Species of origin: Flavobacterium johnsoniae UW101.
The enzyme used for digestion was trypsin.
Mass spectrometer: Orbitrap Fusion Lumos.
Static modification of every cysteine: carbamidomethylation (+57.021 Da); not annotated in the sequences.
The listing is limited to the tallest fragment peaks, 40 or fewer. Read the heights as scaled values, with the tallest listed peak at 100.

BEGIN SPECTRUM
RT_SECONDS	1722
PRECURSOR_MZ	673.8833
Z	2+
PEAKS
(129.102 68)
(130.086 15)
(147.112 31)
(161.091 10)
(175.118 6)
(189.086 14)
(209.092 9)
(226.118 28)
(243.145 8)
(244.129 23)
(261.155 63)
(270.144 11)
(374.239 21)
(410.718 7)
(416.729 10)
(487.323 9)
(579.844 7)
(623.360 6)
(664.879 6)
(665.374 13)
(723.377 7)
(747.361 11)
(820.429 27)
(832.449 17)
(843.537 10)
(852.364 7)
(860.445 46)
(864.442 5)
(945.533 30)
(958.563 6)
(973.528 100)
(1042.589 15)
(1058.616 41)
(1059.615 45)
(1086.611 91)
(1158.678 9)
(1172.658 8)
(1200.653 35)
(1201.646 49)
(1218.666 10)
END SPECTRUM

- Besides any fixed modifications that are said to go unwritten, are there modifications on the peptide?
  Negative.

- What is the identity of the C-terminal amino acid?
  Lysine, written K.

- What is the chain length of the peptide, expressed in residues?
  It has 12 residues.

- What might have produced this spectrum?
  {"TSVTDRSILLNK": "99%"}

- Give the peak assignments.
  147.112 y1+, 261.155 y2+, 374.239 y3+, 487.323 y4+, 843.537 y7+, 958.563 y8+, 1059.615 y9+, 1158.678 y10+, 579.844 y10++, 623.360 y11++, 189.086 b2+, 747.361 b7+, 860.445 b8+, 973.528 b9+, 1086.611 b10+, 1200.653 b11+, 129.102 y1-H2O+, 130.086 y1-NH3+, 243.145 y2-H2O+, 244.129 y2-NH3+, 1042.589 y9-NH3+, 270.144 b3-H2O+, 161.091 a2+, 832.449 a8+, 945.533 a9+, 1058.616 a10+, 1172.658 a11+, 664.879 parent-H2O++, 665.374 parent-NH3++, 1201.646 b11+ isotope